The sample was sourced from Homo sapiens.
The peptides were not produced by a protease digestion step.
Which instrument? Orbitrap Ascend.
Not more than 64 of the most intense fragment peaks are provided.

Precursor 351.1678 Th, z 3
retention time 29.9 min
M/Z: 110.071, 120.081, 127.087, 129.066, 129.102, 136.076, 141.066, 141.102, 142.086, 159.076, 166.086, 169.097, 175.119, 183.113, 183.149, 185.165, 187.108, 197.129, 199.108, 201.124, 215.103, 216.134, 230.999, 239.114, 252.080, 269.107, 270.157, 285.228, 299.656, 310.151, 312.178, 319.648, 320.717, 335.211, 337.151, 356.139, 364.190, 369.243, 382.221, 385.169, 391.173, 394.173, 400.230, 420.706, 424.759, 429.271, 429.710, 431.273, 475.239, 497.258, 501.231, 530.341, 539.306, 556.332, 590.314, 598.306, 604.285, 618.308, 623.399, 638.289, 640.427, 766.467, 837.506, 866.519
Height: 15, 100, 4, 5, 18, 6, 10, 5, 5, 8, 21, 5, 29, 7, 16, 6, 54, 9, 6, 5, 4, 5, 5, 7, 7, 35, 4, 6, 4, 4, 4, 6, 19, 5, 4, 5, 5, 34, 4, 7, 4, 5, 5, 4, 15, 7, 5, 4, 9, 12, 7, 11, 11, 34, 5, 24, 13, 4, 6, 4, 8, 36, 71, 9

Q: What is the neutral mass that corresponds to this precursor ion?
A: The expression (m/z − 1.00728) × 3 evaluates to 1050.482 Da.

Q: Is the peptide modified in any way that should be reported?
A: No reportable modification.

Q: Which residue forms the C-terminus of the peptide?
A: Phenylalanine (F).

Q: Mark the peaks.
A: y1+ +F 166.086, b2+ +MH 269.107, b3+ +S 356.139, b7++ 394.173, b7-H2O++ 385.169, imm H 110.071, imm F 120.081

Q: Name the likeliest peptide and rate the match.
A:
#1 MHSSSKEVF (99%)